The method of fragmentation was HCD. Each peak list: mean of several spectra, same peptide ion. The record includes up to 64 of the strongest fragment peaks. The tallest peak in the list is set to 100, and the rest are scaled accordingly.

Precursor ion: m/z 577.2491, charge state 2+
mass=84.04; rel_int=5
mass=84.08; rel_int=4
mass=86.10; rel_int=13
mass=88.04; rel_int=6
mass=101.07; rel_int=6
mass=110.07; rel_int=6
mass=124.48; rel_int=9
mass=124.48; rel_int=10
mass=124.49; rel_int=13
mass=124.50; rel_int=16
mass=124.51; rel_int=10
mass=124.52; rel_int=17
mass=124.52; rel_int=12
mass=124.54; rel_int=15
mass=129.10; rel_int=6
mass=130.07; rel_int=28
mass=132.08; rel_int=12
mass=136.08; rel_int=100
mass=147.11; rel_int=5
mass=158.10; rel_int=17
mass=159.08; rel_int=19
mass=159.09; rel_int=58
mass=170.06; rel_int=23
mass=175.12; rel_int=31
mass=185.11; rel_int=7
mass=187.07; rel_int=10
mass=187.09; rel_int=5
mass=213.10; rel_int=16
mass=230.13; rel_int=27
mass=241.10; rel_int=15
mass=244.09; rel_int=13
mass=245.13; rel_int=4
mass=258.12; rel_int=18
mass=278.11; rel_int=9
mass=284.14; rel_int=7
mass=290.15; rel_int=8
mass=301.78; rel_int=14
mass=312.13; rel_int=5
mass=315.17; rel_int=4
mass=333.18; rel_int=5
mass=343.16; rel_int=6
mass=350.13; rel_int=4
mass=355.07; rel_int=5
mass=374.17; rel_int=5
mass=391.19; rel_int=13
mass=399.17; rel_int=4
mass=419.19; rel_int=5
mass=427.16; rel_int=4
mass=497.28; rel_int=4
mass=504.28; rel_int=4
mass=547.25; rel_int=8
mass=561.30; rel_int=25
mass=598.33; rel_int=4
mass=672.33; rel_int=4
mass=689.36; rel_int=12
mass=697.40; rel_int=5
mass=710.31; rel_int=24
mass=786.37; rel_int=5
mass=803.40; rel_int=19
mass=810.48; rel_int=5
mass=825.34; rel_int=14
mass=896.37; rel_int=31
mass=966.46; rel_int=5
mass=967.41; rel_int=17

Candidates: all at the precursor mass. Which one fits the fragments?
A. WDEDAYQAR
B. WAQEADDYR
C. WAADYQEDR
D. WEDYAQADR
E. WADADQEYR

WAADYQEDR, option C. Count the b and y ions that match: 2 for A, 4 for B, 9 for C, 4 for D and 5 for E.

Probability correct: 0.99
Fragment ions:
84.04	imm(E-18)
88.04	imm(D)
101.07	imm(Q)
136.08	imm(Y)
159.08	internal AD-28
159.09	imm(W)
175.12	y_1
187.07	internal AD
230.13	a_2
258.12	b_2
290.15	y_2
350.13	internal ADY
419.19	y_3
547.25	y_4
710.31	y_5
825.34	y_6
896.37	y_7
967.41	y_8